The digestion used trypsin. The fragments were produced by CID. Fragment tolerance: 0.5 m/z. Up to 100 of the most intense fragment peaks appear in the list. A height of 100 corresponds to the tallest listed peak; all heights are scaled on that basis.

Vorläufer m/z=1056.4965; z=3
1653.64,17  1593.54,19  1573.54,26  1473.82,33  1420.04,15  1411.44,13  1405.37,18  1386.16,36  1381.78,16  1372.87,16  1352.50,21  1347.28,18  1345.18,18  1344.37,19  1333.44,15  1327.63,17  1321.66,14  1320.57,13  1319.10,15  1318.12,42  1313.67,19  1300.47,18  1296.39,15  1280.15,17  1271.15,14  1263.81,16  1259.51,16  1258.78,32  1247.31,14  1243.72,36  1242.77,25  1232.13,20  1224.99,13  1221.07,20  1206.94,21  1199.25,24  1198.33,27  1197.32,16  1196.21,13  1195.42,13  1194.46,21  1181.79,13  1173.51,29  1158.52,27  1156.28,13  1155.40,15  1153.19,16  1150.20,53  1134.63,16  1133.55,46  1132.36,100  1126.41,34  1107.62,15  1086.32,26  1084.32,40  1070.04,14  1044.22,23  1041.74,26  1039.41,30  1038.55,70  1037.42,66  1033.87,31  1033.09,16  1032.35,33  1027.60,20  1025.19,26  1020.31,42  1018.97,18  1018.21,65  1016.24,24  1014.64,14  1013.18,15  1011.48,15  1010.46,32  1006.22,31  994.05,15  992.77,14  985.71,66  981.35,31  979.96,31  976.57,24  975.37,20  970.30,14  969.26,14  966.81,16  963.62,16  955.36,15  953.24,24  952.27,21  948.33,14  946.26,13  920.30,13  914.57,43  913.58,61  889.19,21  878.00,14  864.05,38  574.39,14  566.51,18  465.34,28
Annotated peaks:
mz,ion
948.33,y7
1132.36,y9 +PS
1405.37,y12 +SGE
985.71,y17++
1084.32,b10
1197.32,b11 +L
1018.21,b19++
1280.15,b24++
1300.47,y11-H2O
1344.37,b12 or b25++
1133.55,y9 13C
Best hit: SQNINEGQNVLFSCEVSGEPSPEIEWFK (weak)
Neutral mass: 3166.468 Da